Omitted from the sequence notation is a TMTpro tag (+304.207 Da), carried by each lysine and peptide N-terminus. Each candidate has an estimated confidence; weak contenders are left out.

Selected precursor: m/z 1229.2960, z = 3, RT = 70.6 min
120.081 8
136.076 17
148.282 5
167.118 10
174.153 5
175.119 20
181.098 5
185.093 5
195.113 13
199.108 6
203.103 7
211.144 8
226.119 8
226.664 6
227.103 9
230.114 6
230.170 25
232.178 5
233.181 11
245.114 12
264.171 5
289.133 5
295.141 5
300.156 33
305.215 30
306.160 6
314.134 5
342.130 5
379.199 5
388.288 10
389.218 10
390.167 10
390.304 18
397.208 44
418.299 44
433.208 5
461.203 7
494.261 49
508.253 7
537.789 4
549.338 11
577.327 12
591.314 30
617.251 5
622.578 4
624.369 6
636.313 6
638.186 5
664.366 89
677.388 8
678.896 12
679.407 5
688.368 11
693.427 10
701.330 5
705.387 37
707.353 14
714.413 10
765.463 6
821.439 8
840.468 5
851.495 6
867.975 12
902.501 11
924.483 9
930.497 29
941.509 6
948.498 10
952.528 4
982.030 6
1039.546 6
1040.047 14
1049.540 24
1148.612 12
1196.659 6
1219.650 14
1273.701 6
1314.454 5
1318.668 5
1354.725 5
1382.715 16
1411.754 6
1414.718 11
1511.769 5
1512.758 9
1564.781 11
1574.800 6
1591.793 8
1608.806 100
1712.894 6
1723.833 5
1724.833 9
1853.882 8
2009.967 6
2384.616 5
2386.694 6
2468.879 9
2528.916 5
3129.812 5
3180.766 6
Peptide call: IMDPYKASYGVEDPEYAVTQLAQTTMR
Match confidence: almost certain
Elemental formula: C151[13C]14H259N35[15N]4O51S2; Monoisotopic mass: 3684.8665 Da; Precursor error: -0.1 ppm; Share of listed intensity explained: 50%; Backbone bonds with an ion: 20 of 26; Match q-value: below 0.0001; Taxon: Homo sapiens; Measured neutral mass: 3684.866 Da; Order not fixed by the main ion series: P4-Y5, S8-G10, V11-E12, Q20-L21
Assigned peaks: immonium Y at 136.076, y1 at 175.119, int TT-H2O at 185.093, int PE-CO at 199.108, int TT at 203.103, int PE at 227.103, int TQ at 230.114, y2-NH3 at 289.133, tag ion at 305.215, y2 at 306.160, int EDP at 342.130, int PEY at 390.167, a1 at 390.304, b1 at 418.299, int PEYA at 461.203, y4 at 508.253, b2 at 549.338, y5 at 636.313, b3 at 664.366, b6^2 at 678.896, int PYK at 693.427, y6 at 707.353, b7^2 at 714.413, int PYKAS at 851.495, b10^2 at 867.975, b5 at 924.483, y8 at 948.498, b12^2 at 982.030, b13^2 at 1039.546, b13^2+i at 1040.047, y9 at 1049.540, y10 at 1148.612, y11 at 1219.650, y12 at 1382.715, y13 at 1511.769, y14-NH3 at 1591.793, y14 at 1608.806, y15 at 1723.833, y15+i at 1724.833

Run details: Species: Homo sapiens. Conditions of this sample: strain: LNCaP; material: nuclear lysate. Proteolytic enzyme: trypsin. Instrument: Orbitrap Exploris 480; fragmentation: HCD.